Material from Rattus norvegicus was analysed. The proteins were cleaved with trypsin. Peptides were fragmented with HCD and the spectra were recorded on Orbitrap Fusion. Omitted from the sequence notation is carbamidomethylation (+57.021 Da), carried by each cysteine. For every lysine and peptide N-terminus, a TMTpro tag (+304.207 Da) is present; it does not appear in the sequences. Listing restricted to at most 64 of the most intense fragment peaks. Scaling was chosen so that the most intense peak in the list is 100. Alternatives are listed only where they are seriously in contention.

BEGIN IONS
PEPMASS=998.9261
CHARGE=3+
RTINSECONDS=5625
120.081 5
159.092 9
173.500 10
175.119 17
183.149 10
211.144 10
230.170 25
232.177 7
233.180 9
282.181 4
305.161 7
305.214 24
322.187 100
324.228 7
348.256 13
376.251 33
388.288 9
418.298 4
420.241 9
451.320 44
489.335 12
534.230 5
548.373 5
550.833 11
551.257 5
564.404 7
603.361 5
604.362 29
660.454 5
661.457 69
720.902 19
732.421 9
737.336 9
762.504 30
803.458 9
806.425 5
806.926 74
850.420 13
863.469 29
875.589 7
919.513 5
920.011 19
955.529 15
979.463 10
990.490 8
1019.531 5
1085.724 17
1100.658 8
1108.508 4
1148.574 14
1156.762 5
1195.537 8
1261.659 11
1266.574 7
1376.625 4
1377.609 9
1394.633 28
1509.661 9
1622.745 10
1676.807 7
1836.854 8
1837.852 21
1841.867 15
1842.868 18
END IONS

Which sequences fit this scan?
DFTKPQDGDIIAPLITPLK
Probability correct: 0.99

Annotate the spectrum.
F immonium: 120.081
int IAP: 282.181
whole tag: 305.214
int PLI: 324.228
b1+: 420.241
y1+: 451.320
b4++: 550.833
y2+: 564.404
y3+: 661.457
b7++: 720.902
y4+: 762.504
b9++: 806.926
b10++: 863.469
y5+: 875.589
b11++: 920.011
b12++: 955.529
y7+: 1085.724
b4+: 1100.658
y8+: 1156.762
Probable co-eluting peptide: ALDQASEEIWNDFR, 2+, precursor 999.50. Ions: y1+ 175.119, y2+ 322.187, b2+ 489.335, y4+ 551.257, b3+ 604.362, b4+ 732.421, y5+ 737.336, b5+ 803.458, y6+ 850.420, y7+ 979.463, b7+ 1019.531, y8+ 1108.508, b8+ 1148.574, y9+ 1195.537, b9+ 1261.659, y10+ 1266.574, y11+ 1394.633, y12+ 1509.661, y13+ 1622.745, b12+ 1676.807